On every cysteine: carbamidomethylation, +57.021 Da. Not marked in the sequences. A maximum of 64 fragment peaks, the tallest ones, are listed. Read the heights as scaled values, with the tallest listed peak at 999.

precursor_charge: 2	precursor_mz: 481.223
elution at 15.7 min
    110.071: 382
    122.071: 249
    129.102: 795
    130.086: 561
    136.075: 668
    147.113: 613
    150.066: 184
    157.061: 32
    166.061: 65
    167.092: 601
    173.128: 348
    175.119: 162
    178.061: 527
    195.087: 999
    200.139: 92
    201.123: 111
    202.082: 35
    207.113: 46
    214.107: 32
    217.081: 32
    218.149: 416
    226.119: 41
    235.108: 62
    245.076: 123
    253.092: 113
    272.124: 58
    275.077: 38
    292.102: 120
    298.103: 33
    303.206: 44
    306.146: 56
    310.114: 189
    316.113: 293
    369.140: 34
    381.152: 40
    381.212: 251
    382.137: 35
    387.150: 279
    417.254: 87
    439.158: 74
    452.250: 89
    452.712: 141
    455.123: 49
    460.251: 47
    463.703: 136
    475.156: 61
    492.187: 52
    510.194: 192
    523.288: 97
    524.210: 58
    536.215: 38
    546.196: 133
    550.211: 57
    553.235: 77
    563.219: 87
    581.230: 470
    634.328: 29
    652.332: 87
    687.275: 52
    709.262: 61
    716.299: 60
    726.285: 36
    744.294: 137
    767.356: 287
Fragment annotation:
y1	147.113
y2	218.149
y3	381.212
y4	452.250
y5	523.288
y6	652.332
y7	767.356
y8++	452.712
b2	195.087
b3	310.114
b4	439.158
b5	510.194
b6	581.230
b7	744.294
y1-H2O	129.102
y1-NH3	130.086
y2-H2O	200.139
y2-NH3	201.123
b3-H2O	292.102
b5-H2O	492.187
b6-H2O	563.219
b7-H2O	726.285
a2	167.092
a6	553.235
a7	716.299
int AY-CO	207.113
int DE-CO	217.081
int AY	235.108
int DE	245.076
int HD	253.092
int EAA	272.124
int DEA-H2O	298.103
int AAY	306.146
int DEA	316.113
int HDE	382.137
int DEAA	387.150
H immonium	110.071
Y immonium	136.075
Proposed sequence: GHDEAAYAK
Assignment confidence: high, 99%
Modifications: none
Calculated mass: 960.4301 Da
Share of listed intensity explained: 77%
Bond coverage: 8 of 8
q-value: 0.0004
Observed mass: 960.431 Da

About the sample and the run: Proteins were cut into peptides with trypsin. Instrument used: Q Exactive. Fragmentation used: HCD.